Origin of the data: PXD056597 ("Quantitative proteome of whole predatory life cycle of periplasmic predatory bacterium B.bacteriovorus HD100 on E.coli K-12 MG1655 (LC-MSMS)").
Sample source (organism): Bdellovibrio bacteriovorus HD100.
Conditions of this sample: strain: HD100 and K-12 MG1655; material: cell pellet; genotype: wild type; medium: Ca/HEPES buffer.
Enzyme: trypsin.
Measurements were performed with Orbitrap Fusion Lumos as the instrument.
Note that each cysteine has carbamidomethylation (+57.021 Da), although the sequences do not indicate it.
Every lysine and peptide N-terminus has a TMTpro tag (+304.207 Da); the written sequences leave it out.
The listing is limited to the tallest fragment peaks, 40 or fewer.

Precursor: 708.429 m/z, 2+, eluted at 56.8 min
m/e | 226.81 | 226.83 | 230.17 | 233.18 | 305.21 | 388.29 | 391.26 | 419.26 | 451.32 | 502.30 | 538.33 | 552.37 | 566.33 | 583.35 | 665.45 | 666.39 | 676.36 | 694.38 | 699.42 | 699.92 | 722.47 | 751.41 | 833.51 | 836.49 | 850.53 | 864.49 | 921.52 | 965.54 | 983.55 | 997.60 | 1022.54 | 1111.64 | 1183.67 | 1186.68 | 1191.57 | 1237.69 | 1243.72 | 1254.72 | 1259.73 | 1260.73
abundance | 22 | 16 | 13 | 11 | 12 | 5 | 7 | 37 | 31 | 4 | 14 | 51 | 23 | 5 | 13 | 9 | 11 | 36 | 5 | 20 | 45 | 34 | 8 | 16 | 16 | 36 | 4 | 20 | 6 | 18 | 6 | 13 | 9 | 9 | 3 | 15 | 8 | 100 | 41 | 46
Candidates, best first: {"NFQGITK": 0.99}
Molecular formula: C52[13C]14H108N12[15N]4O17 | Explained intensity: 57% | Backbone bonds with an ion: 6 of 6 | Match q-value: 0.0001 | Source protein: Glycosyltransferase RgtA/B/C/D-like domain-containing protein (Bd2859, Q6MJC2) | Order taken from the database: none
Assigned peaks: 305.21 [whole tag], 391.26 [a1], 419.26 [b1], 451.32 [y1], 538.33 [a2], 552.37 [y2], 566.33 [b2], 665.45 [y3], 666.39 [a3], 694.38 [b3], 699.42 [precursor-18^2], 699.92 [precursor-17^2], 722.47 [y4], 751.41 [b4], 833.51 [y5-17], 836.49 [a5], 850.53 [y5], 864.49 [b5], 965.54 [b6], 997.60 [y6]